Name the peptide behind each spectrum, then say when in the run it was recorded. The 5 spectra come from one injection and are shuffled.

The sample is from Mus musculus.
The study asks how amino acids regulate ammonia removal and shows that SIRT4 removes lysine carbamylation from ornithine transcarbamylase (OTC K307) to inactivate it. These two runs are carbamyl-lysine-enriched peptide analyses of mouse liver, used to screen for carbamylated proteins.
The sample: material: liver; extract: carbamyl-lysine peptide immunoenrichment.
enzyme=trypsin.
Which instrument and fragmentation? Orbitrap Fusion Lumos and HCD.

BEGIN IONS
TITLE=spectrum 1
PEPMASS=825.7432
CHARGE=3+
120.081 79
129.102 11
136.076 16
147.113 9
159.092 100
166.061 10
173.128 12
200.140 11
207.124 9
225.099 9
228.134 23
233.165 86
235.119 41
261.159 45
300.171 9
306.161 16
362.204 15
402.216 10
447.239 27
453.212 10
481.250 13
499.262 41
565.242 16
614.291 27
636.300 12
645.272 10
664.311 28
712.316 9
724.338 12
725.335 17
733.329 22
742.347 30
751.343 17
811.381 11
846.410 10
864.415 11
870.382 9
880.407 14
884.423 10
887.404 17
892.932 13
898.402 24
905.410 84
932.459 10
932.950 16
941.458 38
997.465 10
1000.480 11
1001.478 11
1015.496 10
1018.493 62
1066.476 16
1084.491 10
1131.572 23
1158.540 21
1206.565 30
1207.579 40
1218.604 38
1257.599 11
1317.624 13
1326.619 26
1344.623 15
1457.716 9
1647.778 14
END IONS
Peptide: FLWFPHSENVSIIYQDHTNK, probability 99%
Matched peaks: y1 147.113, y3 362.204, y4 499.262, y5 614.291, y6 742.347, y7 905.410, y7^2+ 453.212, y8 1018.493, y9 1131.572, y10 1218.604, y14 1647.778, y15^2+ 892.932, y16^2+ 941.458, b2 261.159, b3 447.239, b9 1158.540, b10 1257.599, b11 1344.623, b12 1457.716, y1-H2O 129.102, y4-H2O 481.250, y6-H2O 724.338, y7-H2O 887.404, y8-H2O 1000.480, y8-NH3 1001.478, y15-NH3^2+ 884.423, y16-H2O^2+ 932.459, y16-NH3^2+ 932.950, b11-H2O 1326.619, b11-NH3^2+ 664.311, a2 233.165, internal PH-CO 207.124, internal HS 225.099, internal PH 235.119, internal LW 300.171, imm. F 120.081, imm. Y 136.076, imm. W 159.092
RT (min): 44.6

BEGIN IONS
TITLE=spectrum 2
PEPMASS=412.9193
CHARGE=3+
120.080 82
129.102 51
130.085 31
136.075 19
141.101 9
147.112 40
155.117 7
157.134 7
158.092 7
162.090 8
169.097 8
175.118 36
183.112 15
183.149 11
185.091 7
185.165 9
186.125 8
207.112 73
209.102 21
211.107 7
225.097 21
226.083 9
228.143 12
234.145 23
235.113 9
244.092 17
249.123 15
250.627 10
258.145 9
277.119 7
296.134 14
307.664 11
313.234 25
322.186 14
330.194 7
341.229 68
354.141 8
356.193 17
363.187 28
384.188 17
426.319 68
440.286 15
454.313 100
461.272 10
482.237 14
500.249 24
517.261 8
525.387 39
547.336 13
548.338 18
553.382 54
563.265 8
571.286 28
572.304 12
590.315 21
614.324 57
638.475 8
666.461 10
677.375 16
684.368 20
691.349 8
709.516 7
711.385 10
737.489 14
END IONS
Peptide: RALIVLAHSEK, probability 99%
Matched peaks: y1 147.112, y3 363.187, y4 500.249, y4^2+ 250.627, y5 571.286, y6 684.368, b2 228.143, b3 341.229, b4 454.313, b5 553.382, b6 666.461, b7 737.489, y1-H2O 129.102, y1-NH3 130.085, y2-H2O 258.145, y4-H2O 482.237, a3 313.234, a4 426.319, a5 525.387, a6 638.475, internal AHS 296.134, internal LAH 322.186, internal HSE 354.141
RT (min): 21.0

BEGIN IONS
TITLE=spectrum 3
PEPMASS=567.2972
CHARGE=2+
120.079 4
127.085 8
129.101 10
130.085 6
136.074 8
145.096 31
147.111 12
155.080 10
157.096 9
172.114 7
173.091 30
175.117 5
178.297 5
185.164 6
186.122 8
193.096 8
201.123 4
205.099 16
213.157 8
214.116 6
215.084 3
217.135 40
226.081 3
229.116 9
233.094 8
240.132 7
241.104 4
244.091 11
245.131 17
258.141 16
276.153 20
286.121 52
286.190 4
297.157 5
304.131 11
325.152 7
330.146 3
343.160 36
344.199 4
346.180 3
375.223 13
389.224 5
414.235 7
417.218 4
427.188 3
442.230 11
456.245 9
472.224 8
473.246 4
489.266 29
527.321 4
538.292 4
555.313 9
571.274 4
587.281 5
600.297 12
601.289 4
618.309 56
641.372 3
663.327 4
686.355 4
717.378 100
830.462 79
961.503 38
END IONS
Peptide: ATMLVENVEK, probability 99%
Matched peaks: y1 147.111, y2 276.153, y3 375.223, y4 489.266, y5 618.309, y6 717.378, y7 830.462, y8 961.503, b2 173.091, b3 304.131, b4 417.218, y1-H2O 129.101, y1-NH3 130.085, y2-H2O 258.141, y5-H2O 600.297, y5-NH3 601.289, b2-H2O 155.080, b3-H2O 286.121, a2 145.096, a4 389.224, internal NV-CO 186.122, internal VE-CO 201.123, internal TM-CO 205.099, internal NV 214.116, internal TM-H2O 215.084, internal ML-CO 217.135, internal EN-H2O 226.081, internal VE 229.116, internal TM 233.094, internal EN 244.091, internal ML 245.131, internal VEN-H2O 325.152, internal VEN 343.160, internal MLV 344.199, internal TML 346.180, internal VENV 442.230, internal LVEN 456.245
RT (min): 28.7

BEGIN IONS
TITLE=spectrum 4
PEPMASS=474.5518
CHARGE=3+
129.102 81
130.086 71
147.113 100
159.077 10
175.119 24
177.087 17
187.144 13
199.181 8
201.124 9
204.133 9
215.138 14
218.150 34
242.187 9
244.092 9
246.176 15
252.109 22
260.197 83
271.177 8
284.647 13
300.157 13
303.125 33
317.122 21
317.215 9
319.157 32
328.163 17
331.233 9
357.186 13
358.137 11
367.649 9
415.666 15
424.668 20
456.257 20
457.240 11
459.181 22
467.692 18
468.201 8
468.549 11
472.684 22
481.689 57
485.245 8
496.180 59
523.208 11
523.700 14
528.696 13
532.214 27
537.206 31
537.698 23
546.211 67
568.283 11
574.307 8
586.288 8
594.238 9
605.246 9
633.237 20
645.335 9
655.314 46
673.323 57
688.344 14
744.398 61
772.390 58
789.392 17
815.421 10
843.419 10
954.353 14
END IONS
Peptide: HNEDHTNNELAK, probability 99%
Matched peaks: y1 147.113, y2 218.150, y3 331.233, b2 252.109, b4 496.180, b5 633.237, b5^2+ 317.122, b6^2+ 367.649, b7^2+ 424.668, b8^2+ 481.689, b9^2+ 546.211, y1-H2O 129.102, y1-NH3 130.086, y2-NH3 201.124, y7-NH3 772.390, b7-H2O^2+ 415.666, b8-H2O^2+ 472.684, b9-H2O^2+ 537.206, b9-NH3^2+ 537.698, b10-NH3^2+ 594.238, a5 605.246, p-H2O^3+ 468.549, internal NE 244.092, internal NNE 358.137, internal TNNE 459.181
RT (min): 11.2

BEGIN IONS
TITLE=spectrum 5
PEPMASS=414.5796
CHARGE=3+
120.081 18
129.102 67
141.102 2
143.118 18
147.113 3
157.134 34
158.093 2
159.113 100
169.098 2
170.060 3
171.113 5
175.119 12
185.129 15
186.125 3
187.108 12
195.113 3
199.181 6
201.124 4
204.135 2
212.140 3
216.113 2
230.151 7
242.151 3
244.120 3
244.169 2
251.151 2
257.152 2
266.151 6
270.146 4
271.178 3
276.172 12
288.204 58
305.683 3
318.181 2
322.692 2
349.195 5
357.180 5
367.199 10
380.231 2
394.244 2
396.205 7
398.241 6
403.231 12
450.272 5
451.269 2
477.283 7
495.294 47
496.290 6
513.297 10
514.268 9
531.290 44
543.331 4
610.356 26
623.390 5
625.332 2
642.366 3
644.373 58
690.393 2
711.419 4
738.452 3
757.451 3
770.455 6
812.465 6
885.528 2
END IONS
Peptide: SVGLFKPPATKP, probability 98%
Matched peaks: y2 244.169, y5 513.297, y5^2+ 257.152, y6 610.356, y6^2+ 305.683, y7 738.452, y8 885.528, b2 187.108, y4-H2O 398.241, y5-H2O 495.294, b2-H2O 169.098, b7-H2O 711.419, a2 159.113, internal PPA 266.151, internal PAT 270.146, internal GLF 318.181, internal PPAT 367.199, internal KPPA 394.244, imm. F 120.081
RT (min): 29.0